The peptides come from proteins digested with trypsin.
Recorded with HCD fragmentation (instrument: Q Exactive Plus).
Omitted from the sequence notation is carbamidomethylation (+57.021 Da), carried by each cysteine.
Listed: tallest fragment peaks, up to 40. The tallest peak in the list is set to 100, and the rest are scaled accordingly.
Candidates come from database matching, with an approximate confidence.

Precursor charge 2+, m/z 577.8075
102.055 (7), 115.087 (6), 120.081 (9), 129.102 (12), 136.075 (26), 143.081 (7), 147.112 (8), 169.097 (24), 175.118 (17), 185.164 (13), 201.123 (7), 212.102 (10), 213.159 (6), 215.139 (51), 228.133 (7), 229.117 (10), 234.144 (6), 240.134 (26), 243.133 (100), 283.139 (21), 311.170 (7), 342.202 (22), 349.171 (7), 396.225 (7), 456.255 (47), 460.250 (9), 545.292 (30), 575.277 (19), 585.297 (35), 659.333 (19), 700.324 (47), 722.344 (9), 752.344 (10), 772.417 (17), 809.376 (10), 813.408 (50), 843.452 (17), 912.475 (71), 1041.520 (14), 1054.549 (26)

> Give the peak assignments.
175.118 is y1+ +R; 456.255 is y4+ +PSP; 585.297 is y5+ +E; 700.324 is y6+ +D; 813.408 is y7+ +L; 912.475 is y8+ +V; 1041.520 is y9+ +E; 243.133 is b2+ +IE; 342.202 is b3+ +V; 215.139 is a2+; 185.164 is int VL-CO; 201.123 is int EV-CO; 213.159 is int VL; 229.117 is int EV; 102.055 is imm. E

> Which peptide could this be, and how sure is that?
IEVLDEPSPR - firm

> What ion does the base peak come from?
The peak at m/z 243.133 comes from b2+, that is, the first 2 residues (IE), charge 1+.